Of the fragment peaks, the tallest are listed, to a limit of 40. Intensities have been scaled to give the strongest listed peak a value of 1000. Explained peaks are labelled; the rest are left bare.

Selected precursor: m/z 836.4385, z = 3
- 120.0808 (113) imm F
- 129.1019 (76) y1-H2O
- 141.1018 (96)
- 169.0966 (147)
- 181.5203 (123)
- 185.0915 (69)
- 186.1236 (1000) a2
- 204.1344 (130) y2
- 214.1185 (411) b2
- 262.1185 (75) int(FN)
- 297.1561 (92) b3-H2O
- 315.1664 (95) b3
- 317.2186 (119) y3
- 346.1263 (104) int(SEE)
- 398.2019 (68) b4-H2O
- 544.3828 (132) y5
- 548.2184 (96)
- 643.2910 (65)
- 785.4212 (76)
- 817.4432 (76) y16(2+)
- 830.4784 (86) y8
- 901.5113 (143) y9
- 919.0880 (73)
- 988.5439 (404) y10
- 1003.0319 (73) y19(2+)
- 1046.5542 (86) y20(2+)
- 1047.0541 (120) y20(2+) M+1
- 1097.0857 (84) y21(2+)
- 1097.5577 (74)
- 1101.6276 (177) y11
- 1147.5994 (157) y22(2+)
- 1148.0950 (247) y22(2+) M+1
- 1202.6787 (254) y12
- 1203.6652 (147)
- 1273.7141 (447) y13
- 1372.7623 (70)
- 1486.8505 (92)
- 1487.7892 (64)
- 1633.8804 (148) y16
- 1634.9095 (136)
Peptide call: NVTTSEEIFNVATISANGDKVIGK
How sure: near certain
Monoisotopic mass: 2506.2915 Da
Precursor error: +0.9 ppm
Explained intensity: 79%
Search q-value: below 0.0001
Taxon: Toxoplasma gondii
Precursor neutral mass: 2506.294 Da
Stretches of unproven order: N1-V2, E6-I8, F9-V11, N17-D19, K20-V21, G23-K24

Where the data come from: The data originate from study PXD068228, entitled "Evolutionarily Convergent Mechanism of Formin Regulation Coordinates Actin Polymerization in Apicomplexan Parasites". The sample is from Toxoplasma gondii ME49. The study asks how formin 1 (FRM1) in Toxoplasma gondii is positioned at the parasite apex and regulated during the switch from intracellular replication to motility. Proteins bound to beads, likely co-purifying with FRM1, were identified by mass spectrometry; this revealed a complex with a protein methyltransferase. Sample conditions: strain: ME49; extract: in-gel tryptic digest. Digested with trypsin. The spectra were recorded on Orbitrap Eclipse.